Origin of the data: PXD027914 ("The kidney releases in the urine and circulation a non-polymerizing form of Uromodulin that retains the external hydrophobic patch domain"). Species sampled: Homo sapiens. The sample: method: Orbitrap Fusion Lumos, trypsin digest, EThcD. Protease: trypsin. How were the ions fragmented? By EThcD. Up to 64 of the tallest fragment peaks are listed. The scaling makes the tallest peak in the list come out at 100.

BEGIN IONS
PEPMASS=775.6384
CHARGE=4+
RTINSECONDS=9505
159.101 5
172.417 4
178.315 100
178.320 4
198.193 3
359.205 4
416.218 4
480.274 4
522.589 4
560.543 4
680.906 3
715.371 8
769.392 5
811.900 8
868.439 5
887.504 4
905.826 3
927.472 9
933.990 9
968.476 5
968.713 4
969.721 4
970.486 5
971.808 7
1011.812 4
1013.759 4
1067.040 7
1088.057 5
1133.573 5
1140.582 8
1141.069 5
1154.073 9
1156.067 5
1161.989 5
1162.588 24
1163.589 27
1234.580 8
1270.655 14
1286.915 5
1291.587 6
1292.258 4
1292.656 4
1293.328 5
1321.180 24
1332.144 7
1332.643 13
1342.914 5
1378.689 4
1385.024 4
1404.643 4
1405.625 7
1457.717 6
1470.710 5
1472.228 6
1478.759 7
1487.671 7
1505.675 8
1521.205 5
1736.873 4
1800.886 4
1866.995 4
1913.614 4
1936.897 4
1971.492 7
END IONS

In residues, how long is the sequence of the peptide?
It contains 26 residues.

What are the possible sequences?
LGHIEQMTHPFGLAIFGEHLFFTDWR (99%)

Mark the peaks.
* 159.101 = z1
* 968.476 = z7
* 1234.580 = z9
* 811.900 = z13++
* 868.439 = z14++
* 970.486 = z16++
* 1332.144 = z22++
* 971.808 = z24+++
* 927.472 = c8
* 1478.759 = c13
* 933.990 = c17++
* 1067.040 = c19++
* 1270.655 = c22++
* 1321.180 = c23++
* 1378.689 = c24++
* 1736.873 = z14+H
* 1332.643 = z22++ 13C

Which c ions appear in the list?
c8, c13, c17, c19, c22, c23 and c24.